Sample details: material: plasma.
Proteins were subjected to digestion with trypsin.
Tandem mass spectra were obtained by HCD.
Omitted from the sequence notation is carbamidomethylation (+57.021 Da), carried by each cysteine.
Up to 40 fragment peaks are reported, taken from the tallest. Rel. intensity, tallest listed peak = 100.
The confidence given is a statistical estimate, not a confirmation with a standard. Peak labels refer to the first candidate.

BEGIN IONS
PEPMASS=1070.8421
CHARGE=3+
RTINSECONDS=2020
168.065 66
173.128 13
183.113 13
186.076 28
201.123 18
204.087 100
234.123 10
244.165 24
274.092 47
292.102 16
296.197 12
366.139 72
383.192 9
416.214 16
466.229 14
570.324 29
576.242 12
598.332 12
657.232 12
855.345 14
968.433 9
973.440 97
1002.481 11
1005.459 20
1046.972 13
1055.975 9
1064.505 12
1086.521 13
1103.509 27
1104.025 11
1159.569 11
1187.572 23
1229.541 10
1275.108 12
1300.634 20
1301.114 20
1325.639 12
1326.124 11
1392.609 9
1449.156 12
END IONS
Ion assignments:
244.165,y2+
1002.481,y18++
1159.569,y21++
1275.108,y24++
1325.639,y25++
1449.156,y27++
201.123,b2+
1046.972,b20++
183.113,b2-H2O+
296.197,b3-H2O+
173.128,a2+
Hits:
#1 VTISCTGSSSNIGAGYDVHWYQQLP(+15.99)GTAPK, probability 15%
#2 VTISCTGSSSNIGAGYDVHW(+15.99)YQQLPGTAPK, probability 15%
#3 VTISCTGSSSNIGAGYDVH(+15.99)WYQQLPGTAPK, probability 5%
Observed mass: 3209.504 Da